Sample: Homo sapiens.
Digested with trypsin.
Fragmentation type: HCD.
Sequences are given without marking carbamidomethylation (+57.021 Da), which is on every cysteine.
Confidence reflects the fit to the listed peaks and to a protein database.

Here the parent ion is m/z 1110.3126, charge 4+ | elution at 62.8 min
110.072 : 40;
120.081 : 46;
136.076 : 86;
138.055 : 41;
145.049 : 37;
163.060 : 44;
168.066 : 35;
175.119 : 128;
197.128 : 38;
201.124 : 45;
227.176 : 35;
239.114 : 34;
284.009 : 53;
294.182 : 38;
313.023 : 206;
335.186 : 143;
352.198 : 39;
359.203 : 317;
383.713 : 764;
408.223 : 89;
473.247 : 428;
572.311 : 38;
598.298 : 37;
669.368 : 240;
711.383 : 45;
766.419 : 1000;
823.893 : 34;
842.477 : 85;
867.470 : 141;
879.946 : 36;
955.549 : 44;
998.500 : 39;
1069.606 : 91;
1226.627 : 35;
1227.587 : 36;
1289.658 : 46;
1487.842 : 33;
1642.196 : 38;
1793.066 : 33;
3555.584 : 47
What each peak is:
mz,ion
175.119,y_1 +R
359.203,y_3 +PS
473.247,y_4 +N
572.311,y_5 +V
669.368,y_6 +P
335.186,y_6²⁺
766.419,y_7 +P
383.713,y_7²⁺
867.470,y_8 +T
998.500,y_9 +M
1227.587,y_11 +ND
239.114,b_2 +TH
352.198,b_3 +L
842.477,b_7
955.549,b_8 +L
1069.606,b_9 +N
879.946,b_15²⁺
598.298,b_5-H2O
711.383,b_6-H2O
197.128,internal PV
227.176,internal LI
294.182,internal PPV
408.223,internal PPVN
110.072,Imm-H
120.081,Imm-F
136.076,Imm-Y
Possible peptides:
1) THLYTLILNPDNSFEILVDQSVVNSGNLLNDMTPPVNPSR picked at isotope +1	medium
2) THLYTLILNPDNSFEILVDQSVVNSGN(+0.98)LLNDMTPPVNPSR	very low
3) THLYTLILNPDNSFEILVDQSVVN(+0.98)SGNLLNDMTPPVNPSR	very low
Neutral mass: 4437.221 Da (M+1 peak)